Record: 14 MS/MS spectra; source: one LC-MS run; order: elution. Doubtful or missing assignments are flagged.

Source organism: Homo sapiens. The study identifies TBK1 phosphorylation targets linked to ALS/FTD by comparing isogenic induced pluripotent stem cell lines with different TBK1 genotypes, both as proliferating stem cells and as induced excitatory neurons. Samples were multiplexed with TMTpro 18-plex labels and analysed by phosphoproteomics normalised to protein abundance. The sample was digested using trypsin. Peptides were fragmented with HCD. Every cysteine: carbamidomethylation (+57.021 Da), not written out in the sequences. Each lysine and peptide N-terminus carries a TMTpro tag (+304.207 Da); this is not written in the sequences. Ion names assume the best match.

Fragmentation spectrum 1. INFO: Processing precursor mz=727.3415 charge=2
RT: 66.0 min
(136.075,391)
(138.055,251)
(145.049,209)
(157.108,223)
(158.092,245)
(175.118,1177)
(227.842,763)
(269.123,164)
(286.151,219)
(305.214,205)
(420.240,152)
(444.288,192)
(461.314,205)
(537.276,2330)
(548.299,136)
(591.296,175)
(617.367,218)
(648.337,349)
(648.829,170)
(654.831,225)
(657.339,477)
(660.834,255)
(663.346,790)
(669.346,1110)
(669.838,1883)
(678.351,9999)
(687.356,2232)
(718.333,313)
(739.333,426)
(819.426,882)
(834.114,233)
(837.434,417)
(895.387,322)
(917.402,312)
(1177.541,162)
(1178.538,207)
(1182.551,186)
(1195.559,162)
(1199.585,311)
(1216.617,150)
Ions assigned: 175.118 -> y1 | 537.276 -> y4 | 739.333 -> y6 | 461.314 -> b1 | 917.402 -> b5 | 157.108 -> y1-H2O | 158.092 -> y1-NH3 | 286.151 -> y2-NH3 | 895.387 -> y8-H3PO4 | 617.367 -> b3-H3PO4 | 819.426 -> b5-H3PO4 | 591.296 -> b8-H3PO4++ | 687.356 -> a3 | 678.351 -> parent-H3PO4++ | 718.333 -> parent-H2O++ | 136.075 -> immonium Y | 305.214 -> intact tag
Best hit: RSS[+79.9663]SDYAQR - low, 60% or RS[+79.9663]SSDYAQR - low, 40%
The fragments leave the site open.

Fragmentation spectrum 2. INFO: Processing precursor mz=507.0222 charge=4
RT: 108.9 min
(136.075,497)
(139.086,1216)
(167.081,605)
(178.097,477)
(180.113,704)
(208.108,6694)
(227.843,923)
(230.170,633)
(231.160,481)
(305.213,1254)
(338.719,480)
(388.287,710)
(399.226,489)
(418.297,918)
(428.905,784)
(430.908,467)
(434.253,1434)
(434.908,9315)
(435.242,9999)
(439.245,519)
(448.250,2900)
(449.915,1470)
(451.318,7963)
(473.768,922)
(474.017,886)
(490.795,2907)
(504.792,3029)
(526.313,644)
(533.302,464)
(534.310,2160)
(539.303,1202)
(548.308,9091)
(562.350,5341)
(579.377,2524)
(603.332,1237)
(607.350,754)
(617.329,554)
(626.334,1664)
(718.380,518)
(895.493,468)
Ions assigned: 451.318 -> y1 | 579.377 -> y2 | 338.719 -> y3++ | 231.160 -> b1++ | 895.493 -> b5 | 448.250 -> b5++ | 504.792 -> b6++ | 548.308 -> b7++ | 562.350 -> y2-NH3 | 607.350 -> b2-NH3 | 439.245 -> b5-H2O++ | 539.303 -> b7-H2O++ | 626.334 -> b9-H3PO4++ | 136.075 -> immonium Y | 305.213 -> intact tag
Best hit: RYPSSISSS[+79.9663]PQK - low, 60% or RYPSSIS[+79.9663]SSPQK - very low, 25% or RYPSSISS[+79.9663]SPQK - very low, 10%
The fragments leave the site open.

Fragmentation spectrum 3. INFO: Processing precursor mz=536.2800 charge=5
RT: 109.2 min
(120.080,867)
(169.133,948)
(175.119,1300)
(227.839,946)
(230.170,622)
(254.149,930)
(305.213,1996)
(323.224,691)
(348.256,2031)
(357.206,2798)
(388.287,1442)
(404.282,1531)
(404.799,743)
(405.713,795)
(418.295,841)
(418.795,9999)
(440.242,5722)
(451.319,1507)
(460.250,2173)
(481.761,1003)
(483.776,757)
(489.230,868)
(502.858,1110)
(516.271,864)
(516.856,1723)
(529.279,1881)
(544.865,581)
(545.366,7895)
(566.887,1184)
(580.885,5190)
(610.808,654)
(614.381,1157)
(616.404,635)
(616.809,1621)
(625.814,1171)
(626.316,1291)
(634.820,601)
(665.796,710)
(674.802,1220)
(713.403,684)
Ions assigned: 175.119 -> y1 | 460.250 -> y4 | 713.403 -> y6 | 357.206 -> y6++ | 489.230 -> y8++ | 404.282 -> b1 | 418.795 -> b2++ | 516.856 -> b4++ | 545.366 -> b5++ | 580.885 -> b6++ | 616.404 -> b7++ | 440.242 -> y8-H3PO4++ | 674.802 -> y13-H3PO4++ | 254.149 -> internal-PVG | 305.213 -> intact tag
Best hit: VKPVGAAGGSST[+79.9663]PS[+79.9663]PRPSTR - low, 60% or VKPVGAAGGS[+79.9663]STPS[+79.9663]PRPSTR - very low, 25% or VKPVGAAGGSS[+79.9663]TPS[+79.9663]PRPSTR - very low, 15%
The fragments leave the site open.

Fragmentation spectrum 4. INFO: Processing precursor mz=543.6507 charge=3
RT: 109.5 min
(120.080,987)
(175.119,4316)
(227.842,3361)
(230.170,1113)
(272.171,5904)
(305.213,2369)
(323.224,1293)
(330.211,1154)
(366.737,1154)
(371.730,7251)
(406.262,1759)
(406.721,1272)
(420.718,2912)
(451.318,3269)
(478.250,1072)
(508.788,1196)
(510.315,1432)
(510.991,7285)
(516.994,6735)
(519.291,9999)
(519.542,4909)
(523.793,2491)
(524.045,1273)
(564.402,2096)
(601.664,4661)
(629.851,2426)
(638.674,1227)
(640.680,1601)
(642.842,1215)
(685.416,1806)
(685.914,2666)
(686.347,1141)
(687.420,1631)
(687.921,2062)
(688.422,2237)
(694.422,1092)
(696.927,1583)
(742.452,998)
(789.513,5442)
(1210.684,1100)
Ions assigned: 451.318 -> y1 | 564.402 -> y2 | 789.513 -> y4 | 406.262 -> b1 | 330.211 -> b3++ | 420.718 -> b4++ | 742.452 -> b4-H3PO4 | 371.730 -> b4-H3PO4++ | 510.991 -> parent-H3PO4+++ | 305.213 -> intact tag
Best hit: TPRT[+79.9663]PQLK - very high, 99%

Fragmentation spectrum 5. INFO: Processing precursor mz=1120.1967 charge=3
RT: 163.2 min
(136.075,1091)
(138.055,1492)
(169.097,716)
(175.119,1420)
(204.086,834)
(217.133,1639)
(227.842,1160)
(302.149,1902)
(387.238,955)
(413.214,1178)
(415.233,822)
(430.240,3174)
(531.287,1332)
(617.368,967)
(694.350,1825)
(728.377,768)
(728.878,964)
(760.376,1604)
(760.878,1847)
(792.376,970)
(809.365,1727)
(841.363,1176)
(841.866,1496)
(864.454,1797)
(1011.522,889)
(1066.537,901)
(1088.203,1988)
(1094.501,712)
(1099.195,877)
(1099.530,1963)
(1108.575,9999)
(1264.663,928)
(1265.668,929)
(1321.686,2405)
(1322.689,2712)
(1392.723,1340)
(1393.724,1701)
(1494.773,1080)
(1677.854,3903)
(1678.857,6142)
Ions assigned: 175.119 -> y1 | 430.240 -> y4 | 531.287 -> y5 | 694.350 -> y6 | 864.454 -> y8 | 1011.522 -> y9 | 1108.575 -> y10 | 1264.663 -> y12 | 1321.686 -> y13 | 1392.723 -> y14 | 1677.854 -> y17 | 841.363 -> b13++ | 413.214 -> y4-NH3 | 617.368 -> b3-H3PO4 | 792.376 -> b13-H3PO4++ | 169.097 -> internal-PA | 302.149 -> internal-PFG | 415.233 -> internal-PFGL | 136.075 -> immonium Y | 841.866 -> b13++ isotope | 1265.668 -> y12 isotope | 1322.689 -> y13 isotope | 1393.724 -> y14 isotope | 1678.857 -> y17 isotope
Best hit: SRS[+79.9663]VSSVAGM[+15.9949]GM[+15.9949]DPSTAGGVPFGLYTPASR - very low, 35% or S[+79.9663]RSVSSVAGM[+15.9949]GM[+15.9949]DPSTAGGVPFGLYTPASR - very low, 20% or SRSVSS[+79.9663]VAGM[+15.9949]GM[+15.9949]DPSTAGGVPFGLYTPASR - very low, 20% or SRSVS[+79.9663]SVAGM[+15.9949]GM[+15.9949]DPSTAGGVPFGLYTPASR - very low, 15%
The fragments leave the site open.

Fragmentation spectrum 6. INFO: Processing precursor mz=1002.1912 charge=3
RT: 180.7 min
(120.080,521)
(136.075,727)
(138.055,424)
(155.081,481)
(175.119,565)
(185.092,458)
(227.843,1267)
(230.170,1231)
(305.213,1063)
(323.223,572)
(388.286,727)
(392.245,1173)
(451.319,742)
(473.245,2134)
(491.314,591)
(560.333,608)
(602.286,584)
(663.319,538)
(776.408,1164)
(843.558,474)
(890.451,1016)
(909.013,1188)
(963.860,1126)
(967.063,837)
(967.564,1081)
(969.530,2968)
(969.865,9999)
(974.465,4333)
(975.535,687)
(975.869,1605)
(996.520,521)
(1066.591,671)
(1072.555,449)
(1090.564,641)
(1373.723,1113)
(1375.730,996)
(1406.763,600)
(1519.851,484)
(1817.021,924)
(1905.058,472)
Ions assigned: 175.119 -> y1 | 473.245 -> y5 | 602.286 -> y6 | 974.465 -> y9 | 1406.763 -> y10 | 1519.851 -> y11 | 1817.021 -> y14 | 909.013 -> y14++ | 392.245 -> b1 | 491.314 -> b2 | 560.333 -> b3-H3PO4 | 776.408 -> b5-H3PO4 | 890.451 -> b6-H3PO4 | 1090.564 -> b8-H3PO4 | 967.063 -> b13-H3PO4++ | 969.530 -> parent-H3PO4+++ | 996.520 -> parent-NH3+++ | 155.081 -> internal-GP | 185.092 -> internal-SP | 843.558 -> internal-PSLLK | 120.080 -> immonium F | 305.213 -> intact tag | 967.564 -> b13-H3PO4++ isotope | 969.865 -> parent-H3PO4+++ isotope
Best hit: SVS[+79.9663]TDNLSPSLLKPFQEGPSGR - moderate, 80% or SVST[+79.9663]DNLSPSLLKPFQEGPSGR - very low, 15%
The fragments leave the site open.

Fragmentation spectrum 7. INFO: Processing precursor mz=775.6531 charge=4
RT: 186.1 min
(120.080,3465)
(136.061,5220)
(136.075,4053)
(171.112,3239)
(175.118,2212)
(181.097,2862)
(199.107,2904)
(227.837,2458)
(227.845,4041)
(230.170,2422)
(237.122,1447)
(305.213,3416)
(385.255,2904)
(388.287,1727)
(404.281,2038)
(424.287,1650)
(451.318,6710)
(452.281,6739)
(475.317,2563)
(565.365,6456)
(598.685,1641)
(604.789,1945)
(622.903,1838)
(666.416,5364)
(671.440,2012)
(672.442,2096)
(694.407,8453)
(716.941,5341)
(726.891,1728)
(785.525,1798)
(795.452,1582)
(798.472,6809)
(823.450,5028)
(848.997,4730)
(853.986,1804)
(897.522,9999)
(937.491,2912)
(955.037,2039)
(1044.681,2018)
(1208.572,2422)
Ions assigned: 175.118 -> y1 | 385.255 -> y3 | 1044.681 -> y7 | 622.903 -> y9++ | 666.416 -> y10++ | 716.941 -> y11++ | 798.472 -> y12++ | 848.997 -> y13++ | 897.522 -> y14++ | 598.685 -> y14+++ | 955.037 -> y15++ | 452.281 -> b1 | 565.365 -> b2 | 694.407 -> b3 | 823.450 -> b4 | 937.491 -> b5 | 1208.572 -> b8-H3PO4 | 424.287 -> a1 | 795.452 -> a4 | 171.112 -> internal-LG | 181.097 -> internal-PT-H2O | 199.107 -> internal-PT | 120.080 -> immonium F | 136.075 -> immonium Y | 305.213 -> intact tag
Best hit: FLEENSS[+79.9663]DPTYTSSLGGKIPIR - low, 50% or FLEENS[+79.9663]SDPTYTSSLGGKIPIR - low, 50%
The fragments leave the site open.

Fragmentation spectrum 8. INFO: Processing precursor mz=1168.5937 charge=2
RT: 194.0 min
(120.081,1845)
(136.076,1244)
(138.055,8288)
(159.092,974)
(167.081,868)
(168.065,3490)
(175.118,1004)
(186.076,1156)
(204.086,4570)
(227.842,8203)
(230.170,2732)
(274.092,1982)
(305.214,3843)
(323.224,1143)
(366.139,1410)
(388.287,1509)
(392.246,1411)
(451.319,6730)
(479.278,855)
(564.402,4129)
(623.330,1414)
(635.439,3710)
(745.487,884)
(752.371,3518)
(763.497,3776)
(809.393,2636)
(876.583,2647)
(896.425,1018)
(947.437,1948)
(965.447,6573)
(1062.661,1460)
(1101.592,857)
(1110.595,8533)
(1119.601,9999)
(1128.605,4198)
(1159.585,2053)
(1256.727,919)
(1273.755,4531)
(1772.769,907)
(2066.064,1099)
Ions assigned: 451.319 -> y1 | 564.402 -> y2 | 635.439 -> y3 | 763.497 -> y4 | 876.583 -> y5 | 1062.661 -> y6 | 1273.755 -> y8 | 392.246 -> b1 | 479.278 -> b2 | 623.330 -> b4 | 752.371 -> b5 | 809.393 -> b6 | 896.425 -> b7 | 1772.769 -> b14 | 745.487 -> y4-H2O | 1256.727 -> y8-NH3 | 965.447 -> b8-H3PO4 | 1119.601 -> parent-H3PO4++ | 1159.585 -> parent-H2O++ | 159.092 -> immonium W | 305.214 -> intact tag
Best hit: SSGSEGSS[+79.9663]PNWLQALK - very high, 98%

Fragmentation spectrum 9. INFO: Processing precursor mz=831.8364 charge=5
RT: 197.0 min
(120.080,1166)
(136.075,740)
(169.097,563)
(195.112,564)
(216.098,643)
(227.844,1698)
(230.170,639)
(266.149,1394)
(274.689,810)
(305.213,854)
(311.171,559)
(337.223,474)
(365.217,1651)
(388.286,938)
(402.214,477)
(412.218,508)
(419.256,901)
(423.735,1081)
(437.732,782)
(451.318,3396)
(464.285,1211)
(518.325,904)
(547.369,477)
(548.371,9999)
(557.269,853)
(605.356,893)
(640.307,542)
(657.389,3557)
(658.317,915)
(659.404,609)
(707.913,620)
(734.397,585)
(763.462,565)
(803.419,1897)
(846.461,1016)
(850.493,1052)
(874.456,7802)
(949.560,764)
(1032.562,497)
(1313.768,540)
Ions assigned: 451.318 -> y1 | 548.371 -> y2 | 274.689 -> y2++ | 763.462 -> y4 | 850.493 -> y5 | 949.560 -> y6 | 1313.768 -> y10 | 657.389 -> y10++ | 707.913 -> y11++ | 419.256 -> b1 | 518.325 -> b2 | 605.356 -> b3 | 734.397 -> b4 | 659.404 -> y3-NH3 | 803.419 -> b5-H3PO4 | 874.456 -> b6-H3PO4 | 169.097 -> internal-AP | 195.112 -> internal-PP | 216.098 -> internal-NT | 266.149 -> internal-APP | 311.171 -> internal-PVN | 365.217 -> internal-PPAV | 412.218 -> internal-TPVN | 464.285 -> internal-PPAVV | 557.269 -> internal-PPSFQ | 658.317 -> internal-PPSFQT | 120.080 -> immonium F | 305.213 -> intact tag
Best hit: NVSES[+79.9663]APPSFQTPVNTVSSTNLVTPPAVVSSQPK - high, 90%

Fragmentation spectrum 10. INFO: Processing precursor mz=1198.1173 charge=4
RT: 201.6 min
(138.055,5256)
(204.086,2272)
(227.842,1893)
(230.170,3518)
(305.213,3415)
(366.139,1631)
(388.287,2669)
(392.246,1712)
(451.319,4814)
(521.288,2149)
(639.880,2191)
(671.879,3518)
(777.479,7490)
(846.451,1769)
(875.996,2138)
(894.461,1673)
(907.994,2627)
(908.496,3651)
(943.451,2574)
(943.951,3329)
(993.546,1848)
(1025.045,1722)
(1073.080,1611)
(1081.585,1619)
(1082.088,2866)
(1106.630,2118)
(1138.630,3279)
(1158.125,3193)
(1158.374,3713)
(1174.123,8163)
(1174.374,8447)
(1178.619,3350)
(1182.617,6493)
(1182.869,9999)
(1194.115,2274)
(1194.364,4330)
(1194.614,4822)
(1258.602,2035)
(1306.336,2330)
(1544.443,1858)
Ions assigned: 451.319 -> y1 | 777.479 -> y4 | 943.451 -> y13++ | 392.246 -> b1 | 521.288 -> b2 | 671.879 -> b6++ | 907.994 -> b10++ | 1025.045 -> b12++ | 1081.585 -> b13++ | 894.461 -> y13-H3PO4++ | 846.451 -> b5-CH4SO | 1073.080 -> b13-NH3++ | 305.213 -> intact tag | 908.496 -> b10++ isotope | 943.951 -> y13++ isotope | 1082.088 -> b13++ isotope
Best hit: SEM[+15.9949]IEKPLFDFSLITTGIQEPQTDETRNS[+79.9663]PTQK - moderate, 75% or SEM[+15.9949]IEKPLFDFSLITTGIQEPQT[+79.9663]DETRNSPTQK - very low, 5% or SEM[+15.9949]IEKPLFDFSLITTGIQEPQTDET[+79.9663]RNSPTQK - very low, 5%
The fragments leave the site open.

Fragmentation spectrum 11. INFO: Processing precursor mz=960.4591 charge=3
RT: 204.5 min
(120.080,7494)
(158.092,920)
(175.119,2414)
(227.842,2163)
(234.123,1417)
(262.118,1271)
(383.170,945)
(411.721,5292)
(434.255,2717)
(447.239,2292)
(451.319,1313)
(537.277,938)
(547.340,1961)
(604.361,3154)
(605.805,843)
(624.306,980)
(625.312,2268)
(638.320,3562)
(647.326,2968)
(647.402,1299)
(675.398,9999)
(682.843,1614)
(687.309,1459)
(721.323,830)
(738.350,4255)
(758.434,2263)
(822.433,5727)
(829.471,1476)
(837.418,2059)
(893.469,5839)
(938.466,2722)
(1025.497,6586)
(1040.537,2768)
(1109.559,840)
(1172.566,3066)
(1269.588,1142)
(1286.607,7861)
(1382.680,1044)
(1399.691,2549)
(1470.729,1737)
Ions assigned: 175.119 -> y1 | 537.277 -> y5 | 624.306 -> y6 | 738.350 -> y7 | 837.418 -> y8 | 938.466 -> y9 | 1025.497 -> y10 | 1172.566 -> y11 | 1286.607 -> y12 | 1399.691 -> y13 | 1470.729 -> y14 | 434.255 -> b1 | 547.340 -> b2 | 604.361 -> b3 | 675.398 -> b4 | 822.433 -> b5 | 893.469 -> b6 | 1040.537 -> b7 | 158.092 -> y1-NH3 | 721.323 -> y7-NH3 | 1269.588 -> y12-NH3 | 758.434 -> b5-CH4SO | 829.471 -> b6-CH4SO | 1109.559 -> b8-H3PO4 | 1382.680 -> b11-H3PO4 | 647.402 -> a4 | 234.123 -> internal-NF-CO | 262.118 -> internal-NF | 120.080 -> immonium F
Best hit: ELGAM[+15.9949]AFS[+79.9663]TTAINFSTVNSSAGFR - moderate, 75% or ELGAM[+15.9949]AFST[+79.9663]TAINFSTVNSSAGFR - very low, 20% or ELGAM[+15.9949]AFSTT[+79.9663]AINFSTVNSSAGFR - very low, 5%
The fragments leave the site open.

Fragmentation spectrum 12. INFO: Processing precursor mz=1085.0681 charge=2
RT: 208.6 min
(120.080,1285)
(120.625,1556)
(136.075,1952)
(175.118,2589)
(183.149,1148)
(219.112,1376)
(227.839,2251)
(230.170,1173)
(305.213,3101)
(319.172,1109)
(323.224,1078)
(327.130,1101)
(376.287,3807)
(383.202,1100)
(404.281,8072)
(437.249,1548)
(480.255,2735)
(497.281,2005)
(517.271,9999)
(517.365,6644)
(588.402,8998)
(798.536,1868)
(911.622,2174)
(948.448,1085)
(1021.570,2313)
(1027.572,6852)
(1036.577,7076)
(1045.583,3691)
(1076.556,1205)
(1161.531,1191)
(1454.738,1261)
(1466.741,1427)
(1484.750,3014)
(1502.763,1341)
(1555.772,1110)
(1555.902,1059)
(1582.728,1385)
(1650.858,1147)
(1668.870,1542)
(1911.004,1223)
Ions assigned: 175.118 -> y1 | 319.172 -> y3 | 517.271 -> y5 | 404.281 -> b1 | 517.365 -> b2 | 588.402 -> b3 | 798.536 -> b5 | 911.622 -> b6 | 948.448 -> y9-H3PO4 | 376.287 -> a1 | 1076.556 -> parent-NH3++ | 327.130 -> internal-PDN | 120.080 -> immonium F | 305.213 -> intact tag
Best hit: VLAPILPDNFST[+79.9663]PTGSR - moderate, 75% or VLAPILPDNFS[+79.9663]TPTGSR - very low, 25%
The fragments leave the site open.

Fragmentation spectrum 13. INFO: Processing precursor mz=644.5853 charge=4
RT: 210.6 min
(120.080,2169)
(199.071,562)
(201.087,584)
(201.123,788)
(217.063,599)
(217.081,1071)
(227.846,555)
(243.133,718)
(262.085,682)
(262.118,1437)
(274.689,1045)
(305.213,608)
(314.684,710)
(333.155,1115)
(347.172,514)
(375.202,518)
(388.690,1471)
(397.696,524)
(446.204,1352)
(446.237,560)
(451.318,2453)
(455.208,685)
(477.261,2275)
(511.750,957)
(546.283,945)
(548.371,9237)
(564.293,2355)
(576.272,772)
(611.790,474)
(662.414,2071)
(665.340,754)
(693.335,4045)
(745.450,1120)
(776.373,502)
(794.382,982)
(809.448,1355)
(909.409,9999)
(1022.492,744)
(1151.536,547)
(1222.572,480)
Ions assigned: 451.318 -> y1 | 548.371 -> y2 | 274.689 -> y2++ | 662.414 -> y3 | 809.448 -> y4 | 477.261 -> b2 | 564.293 -> b3 | 693.335 -> b4 | 794.382 -> b5 | 909.409 -> b6 | 1022.492 -> b7 | 1151.536 -> b8 | 1222.572 -> b9 | 745.450 -> y4-CH4SO | 546.283 -> b3-H2O | 776.373 -> b5-H2O | 665.340 -> a4 | 199.071 -> internal-SE-H2O | 201.087 -> internal-EA | 217.081 -> internal-SE | 243.133 -> internal-LE | 262.085 -> internal-M[+15.9949]N | 262.118 -> internal-FN | 333.155 -> internal-FNA | 375.202 -> internal-LFN | 446.237 -> internal-ALFN | 120.080 -> immonium F | 305.213 -> intact tag
Best hit: GDSETDLEALFNAVM[+15.9949]NPK - very high, 99%

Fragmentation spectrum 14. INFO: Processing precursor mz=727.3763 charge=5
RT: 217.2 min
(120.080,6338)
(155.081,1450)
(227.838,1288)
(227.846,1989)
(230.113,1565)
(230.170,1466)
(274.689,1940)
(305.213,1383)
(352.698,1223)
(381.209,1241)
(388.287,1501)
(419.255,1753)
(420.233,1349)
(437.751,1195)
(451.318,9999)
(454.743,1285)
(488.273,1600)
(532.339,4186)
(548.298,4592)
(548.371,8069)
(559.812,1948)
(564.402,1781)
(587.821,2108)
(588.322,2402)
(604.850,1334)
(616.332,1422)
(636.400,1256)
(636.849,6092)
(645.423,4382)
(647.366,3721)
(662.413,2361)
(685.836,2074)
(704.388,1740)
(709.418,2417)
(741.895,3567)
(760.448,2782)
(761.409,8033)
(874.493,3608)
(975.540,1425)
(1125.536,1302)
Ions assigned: 451.318 -> y1 | 420.233 -> y5++ | 685.836 -> y10++ | 548.298 -> b3 | 647.366 -> b4 | 704.388 -> b5 | 761.409 -> b6 | 874.493 -> b7 | 975.540 -> b8 | 454.743 -> y6-H3PO4++ | 559.812 -> y8-H3PO4++ | 588.322 -> y9-H3PO4++ | 636.849 -> y10-H3PO4++ | 155.081 -> internal-PG | 230.113 -> internal-TQ | 120.080 -> immonium F | 305.213 -> intact tag
Best hit: DAGVGGLTQAGFLSGELALNSPGPLS[+79.9663]PSGM[+15.9949]K - moderate, 70% or DAGVGGLTQAGFLSGELALNSPGPLSPS[+79.9663]GM[+15.9949]K - very low, 15%
The fragments leave the site open.